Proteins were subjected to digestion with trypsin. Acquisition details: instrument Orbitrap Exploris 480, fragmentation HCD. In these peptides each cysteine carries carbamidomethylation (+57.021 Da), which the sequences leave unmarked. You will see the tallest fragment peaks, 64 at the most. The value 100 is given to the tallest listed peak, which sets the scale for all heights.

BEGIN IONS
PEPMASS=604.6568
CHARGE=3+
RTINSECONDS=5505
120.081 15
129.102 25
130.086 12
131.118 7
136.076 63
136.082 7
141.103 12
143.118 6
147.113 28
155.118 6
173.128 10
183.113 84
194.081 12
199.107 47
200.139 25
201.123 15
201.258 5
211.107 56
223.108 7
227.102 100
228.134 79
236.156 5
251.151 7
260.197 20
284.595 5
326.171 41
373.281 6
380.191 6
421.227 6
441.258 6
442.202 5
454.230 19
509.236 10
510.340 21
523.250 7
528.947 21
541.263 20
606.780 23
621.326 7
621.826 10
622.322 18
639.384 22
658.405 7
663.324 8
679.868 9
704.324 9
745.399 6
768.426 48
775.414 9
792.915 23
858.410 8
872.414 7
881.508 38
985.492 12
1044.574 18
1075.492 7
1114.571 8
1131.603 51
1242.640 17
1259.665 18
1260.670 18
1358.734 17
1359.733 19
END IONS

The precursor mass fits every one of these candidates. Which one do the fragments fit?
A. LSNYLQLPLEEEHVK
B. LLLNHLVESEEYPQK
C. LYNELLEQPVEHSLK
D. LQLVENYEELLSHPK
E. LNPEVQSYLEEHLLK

Candidate E.

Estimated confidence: near certain
Assignments:
ion	m/z
y1-H2O	129.10
y1-NH3	130.09
Imm-Y	136.08
y1	147.11
internal PE-CO	199.11
a2	200.14
b2-NH3	211.11
internal PE	227.10
b2	228.13
internal HL	251.15
y2	260.20
internal PEV	326.17
y3	373.28
internal EHL	380.19
y7^2	441.26
b4	454.23
internal LEEH	509.24
y4	510.34
y13^3	528.95
internal PEVQS	541.26
y10-H2O^2	621.33
y10-NH3^2	621.83
y5	639.38
y11^2	679.87
internal PEVQSY	704.32
y6	768.43
y13^2	792.92
y7	881.51
y8	1044.57
y9-NH3	1114.57
y9	1131.60
y10-NH3	1242.64
y10	1259.67
y10 iso1	1260.67
y11	1358.73
y11 iso1	1359.73